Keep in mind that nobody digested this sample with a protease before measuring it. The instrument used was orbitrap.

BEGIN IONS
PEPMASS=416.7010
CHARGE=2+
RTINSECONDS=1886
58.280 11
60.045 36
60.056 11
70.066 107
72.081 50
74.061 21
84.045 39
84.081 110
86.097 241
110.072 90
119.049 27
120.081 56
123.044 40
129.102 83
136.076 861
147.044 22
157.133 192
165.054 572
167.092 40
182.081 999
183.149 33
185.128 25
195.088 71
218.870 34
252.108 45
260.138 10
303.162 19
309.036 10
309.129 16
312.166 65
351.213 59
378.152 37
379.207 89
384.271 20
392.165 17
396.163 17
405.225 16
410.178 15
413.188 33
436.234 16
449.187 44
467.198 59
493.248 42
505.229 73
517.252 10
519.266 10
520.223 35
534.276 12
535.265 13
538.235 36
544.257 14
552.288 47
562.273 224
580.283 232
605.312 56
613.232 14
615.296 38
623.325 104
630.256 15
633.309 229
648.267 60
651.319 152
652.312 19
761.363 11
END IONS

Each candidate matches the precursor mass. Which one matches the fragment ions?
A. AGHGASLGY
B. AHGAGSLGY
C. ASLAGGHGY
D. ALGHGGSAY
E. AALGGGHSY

ALGHGGSAY, listed as D. The number of matched b and y ions is 3 for A, 3 for B, 3 for C, 9 for D and 4 for E.

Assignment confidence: 0.99
Peak identities:
60.045 → imm. S
86.097 → imm. L/I
110.072 → imm. H
136.076 → imm. Y
157.133 → a2
167.092 → int(GH-CO)
182.081 → y1
185.128 → b2
195.088 → int(GH)
252.108 → int(GHG)
309.129 → int(GHGG)
351.213 → a4
379.207 → b4
436.234 → b5
493.248 → b6
552.288 → a7
562.273 → b7-H2O
580.283 → b7
623.325 → a8
630.256 → y7-H2O
633.309 → b8-H2O
648.267 → y7
651.319 → b8
761.363 → y8